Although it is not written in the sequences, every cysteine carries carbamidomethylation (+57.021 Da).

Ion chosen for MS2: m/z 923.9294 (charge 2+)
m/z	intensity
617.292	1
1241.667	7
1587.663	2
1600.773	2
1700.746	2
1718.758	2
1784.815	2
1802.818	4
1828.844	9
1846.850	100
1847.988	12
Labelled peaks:
1587.663	b15
1700.746	b16
1846.850	precursor
Best candidate: SQVFSTAADGQTQVEIK + a potassium ion in place of a proton (+37.956 Da) (site open) (very weak, 30%)
Precursor neutral mass: 1845.844 Da

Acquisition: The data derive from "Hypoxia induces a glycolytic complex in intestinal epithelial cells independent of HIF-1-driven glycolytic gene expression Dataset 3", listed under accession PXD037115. Sample from Homo sapiens. Digestion protease: trypsin. The experiment used Q Exactive as its mass spectrometer. Note that fragments of known charge are reported as if singly charged.